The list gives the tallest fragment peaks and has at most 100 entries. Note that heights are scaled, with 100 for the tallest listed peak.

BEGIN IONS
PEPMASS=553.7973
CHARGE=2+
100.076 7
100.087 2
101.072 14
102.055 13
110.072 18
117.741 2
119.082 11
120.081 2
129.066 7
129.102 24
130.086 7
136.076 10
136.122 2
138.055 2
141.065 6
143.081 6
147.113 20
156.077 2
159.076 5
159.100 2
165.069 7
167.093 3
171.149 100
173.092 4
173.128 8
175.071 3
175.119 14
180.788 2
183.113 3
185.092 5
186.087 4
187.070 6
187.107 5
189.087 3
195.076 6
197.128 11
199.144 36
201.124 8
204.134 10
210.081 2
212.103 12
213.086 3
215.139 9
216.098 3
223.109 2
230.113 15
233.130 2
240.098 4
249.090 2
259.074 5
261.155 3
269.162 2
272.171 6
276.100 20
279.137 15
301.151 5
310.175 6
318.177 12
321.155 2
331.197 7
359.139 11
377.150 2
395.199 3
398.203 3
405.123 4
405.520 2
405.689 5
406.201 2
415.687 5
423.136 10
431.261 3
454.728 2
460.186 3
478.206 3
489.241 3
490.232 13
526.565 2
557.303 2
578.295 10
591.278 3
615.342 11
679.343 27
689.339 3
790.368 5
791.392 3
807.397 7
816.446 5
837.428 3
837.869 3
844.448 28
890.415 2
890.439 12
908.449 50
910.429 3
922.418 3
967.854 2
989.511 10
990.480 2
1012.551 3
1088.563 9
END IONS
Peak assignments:
| m/z | ion |
|---|---|
| 101.07 | imm(Q) |
| 129.10 | y1-H2O |
| 130.09 | y1-NH3 |
| 147.11 | y1 |
| 171.15 | a2 |
| 187.11 | y2-NH3 |
| 199.14 | b2 |
| 204.13 | y2 |
| 301.15 | y3-NH3 |
| 318.18 | y3 |
| 359.14 | internal-QTM[+15.9949]-H2O |
| 377.15 | internal-QTM[+15.9949] |
| 395.20 | y7-H2O^2 |
| 431.26 | y4 |
| 454.73 | y8^2 |
| 490.23 | internal-QTM[+15.9949]I |
| 578.30 | y5 |
| 615.34 | y6-CH4SO |
| 679.34 | y6 |
| 790.37 | y7-NH3 |
| 807.40 | y7 |
| 844.45 | y8-CH4SO |
| 890.44 | y8-H2O |
| 908.45 | y8 |
| 989.51 | y9-H2O |
Leading candidate: VVTQTM[+15.9949]INGK - near certain
Formula: C46H83N13O16S
Share of listed intensity explained: 52%
Backbone bonds with an ion: 8 of 9
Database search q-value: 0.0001
Protein's organism: Danio rerio
Precursor neutral mass: 1105.580 Da
Residues whose order the peaks leave open: none

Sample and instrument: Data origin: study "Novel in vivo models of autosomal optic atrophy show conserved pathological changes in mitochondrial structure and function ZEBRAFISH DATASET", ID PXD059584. The biological material was derived from Danio rerio. Recorded for this sample: material: larval heads. Enzyme: trypsin. For these measurements the instrument was Q Exactive. Note that fragments of known charge are reported as if singly charged.